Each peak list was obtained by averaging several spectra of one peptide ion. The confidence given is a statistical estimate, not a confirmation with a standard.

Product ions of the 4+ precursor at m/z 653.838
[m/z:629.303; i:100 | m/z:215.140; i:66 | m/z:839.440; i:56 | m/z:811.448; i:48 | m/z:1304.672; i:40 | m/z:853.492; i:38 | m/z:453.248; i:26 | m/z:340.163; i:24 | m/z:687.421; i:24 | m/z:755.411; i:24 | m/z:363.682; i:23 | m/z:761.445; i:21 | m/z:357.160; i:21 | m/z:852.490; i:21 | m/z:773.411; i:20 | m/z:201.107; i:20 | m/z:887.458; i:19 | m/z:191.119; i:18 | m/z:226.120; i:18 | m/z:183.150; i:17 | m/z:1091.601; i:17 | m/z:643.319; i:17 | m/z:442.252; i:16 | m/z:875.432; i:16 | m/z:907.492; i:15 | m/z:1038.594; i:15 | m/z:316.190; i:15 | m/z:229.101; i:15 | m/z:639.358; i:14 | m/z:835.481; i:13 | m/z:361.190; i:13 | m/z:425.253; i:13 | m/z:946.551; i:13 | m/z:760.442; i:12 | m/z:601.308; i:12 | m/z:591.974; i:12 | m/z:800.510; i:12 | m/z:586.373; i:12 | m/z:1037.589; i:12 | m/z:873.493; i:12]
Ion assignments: internal PMAG = 357.160, b8^2+ = 363.682, y16^3+ = 591.974, a7 = 601.308, b7 = 629.303, y14^2+ = 773.411, a9 = 811.448, b9 = 839.440, y16^2+ = 887.458, y8 = 907.492, y11 = 1304.672
ID: RGASAGEPIPMAGIPYHAVENYLAK
Confidence: 90%
Other possibilities: -
Mods: none
Calculated mass: 2611.3217 Da
Matched intensity: 40%
Bonds covered: 6 of 24
Protein's organism: Escherichia coli

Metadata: The sample derives from Escherichia coli. Frag. method: HCD.